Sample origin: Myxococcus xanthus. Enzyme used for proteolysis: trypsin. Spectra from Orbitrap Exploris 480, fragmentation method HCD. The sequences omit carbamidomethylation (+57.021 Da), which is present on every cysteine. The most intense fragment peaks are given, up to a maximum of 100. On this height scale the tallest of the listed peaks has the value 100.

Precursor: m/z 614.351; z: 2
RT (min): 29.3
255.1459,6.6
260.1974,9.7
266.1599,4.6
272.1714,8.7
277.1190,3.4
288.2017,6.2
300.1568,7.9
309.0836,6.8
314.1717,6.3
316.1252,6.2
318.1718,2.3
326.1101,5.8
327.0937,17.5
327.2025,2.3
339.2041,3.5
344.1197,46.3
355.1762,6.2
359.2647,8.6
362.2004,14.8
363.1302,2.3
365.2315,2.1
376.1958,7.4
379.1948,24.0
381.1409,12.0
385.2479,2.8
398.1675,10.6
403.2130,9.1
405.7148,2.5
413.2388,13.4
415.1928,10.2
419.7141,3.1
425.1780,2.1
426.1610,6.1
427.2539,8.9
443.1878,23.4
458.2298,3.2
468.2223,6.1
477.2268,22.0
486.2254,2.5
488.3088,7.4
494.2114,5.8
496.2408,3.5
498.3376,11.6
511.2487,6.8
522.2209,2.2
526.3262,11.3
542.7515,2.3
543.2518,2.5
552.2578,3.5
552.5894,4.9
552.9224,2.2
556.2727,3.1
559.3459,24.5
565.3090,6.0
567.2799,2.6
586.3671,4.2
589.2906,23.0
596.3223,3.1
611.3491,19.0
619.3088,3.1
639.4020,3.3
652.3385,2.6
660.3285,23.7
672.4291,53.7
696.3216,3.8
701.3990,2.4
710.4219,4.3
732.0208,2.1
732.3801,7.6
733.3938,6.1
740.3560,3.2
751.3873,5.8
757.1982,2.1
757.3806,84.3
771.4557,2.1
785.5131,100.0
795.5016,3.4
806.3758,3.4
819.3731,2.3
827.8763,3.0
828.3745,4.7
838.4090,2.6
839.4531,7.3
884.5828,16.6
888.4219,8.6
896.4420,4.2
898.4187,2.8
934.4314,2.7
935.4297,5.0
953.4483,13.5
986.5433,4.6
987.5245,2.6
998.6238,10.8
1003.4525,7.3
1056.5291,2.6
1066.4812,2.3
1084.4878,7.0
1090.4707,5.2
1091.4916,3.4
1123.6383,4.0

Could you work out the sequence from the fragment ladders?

The precursor m/z of 614.351 at charge 2+ translates to a neutral mass of 1226.687 Da.

y series, C-terminal residue first, counted from water plus a proton (19.018):
y2 260.1974: +241.1796 = a gap that may be K + L/I (this step gives no order)
y3 359.2647: +99.0673 = V
y4 488.3088: +129.0441 = E
y5 559.3459: +71.0371 = A
y6 672.4291: +113.0832 = L/I
y7 785.5131: +113.0840 = L/I
y8 884.5828: +99.0697 = V
y9 998.6238: +114.0410 = N
From the final y ion to the whole peptide (MH+): 229.07 = a gap that may be D + N (this step gives no order)

The b ions, taken from the N-terminus, build up from a proton (1.007):
b 344.1197: +343.1124 = residues left unassigned
b 443.1878: +99.0681 = V
b 556.2727: +113.0849 = L/I

From these steps alone: [229.07 Da]NVLLAEV[241.1796 Da]. Mass does not tell L from I, so L stands for either.

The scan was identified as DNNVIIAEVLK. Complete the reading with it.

DN accounts for the 229.07 gap (calc. 229.070).
LK accounts for the 241.1796 gap (calc. 241.179).
Total: 1226.687 Da calculated, 1226.687 Da from the precursor.

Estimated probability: 0.99
Fragment matches: {"785.5131": "y7", "672.4291": "y6", "344.1197": "b3", "559.3459": "y5", "443.1878": "b4", "327.0937": "b3-NH3", "884.5828": "y8", "413.2388": "internal-IAEV", "998.6238": "y9", "415.1928": "a4", "260.1974": "y2", "427.2539": "internal-IIAE", "359.2647": "y3", "300.1568": "internal-AEV", "488.3088": "y4", "314.1717": "internal-IAE", "316.1252": "a3", "426.1610": "b4-NH3", "326.1101": "b3-H2O", "556.2727": "b5", "327.2025": "internal-NVI", "425.1780": "b4-H2O"}
Probably mixed in: HKVEAWSDMPAWMPR (3+, m/z 614.29): b2 266.1599, y2 272.1714, b3 365.2315, y3 403.2130, b5 565.3090, y4 589.2906, y5 660.3285, b6 751.3873, y6 757.3806, y7 888.4219, b8 953.4483, y8 1003.4525, b9 1084.4878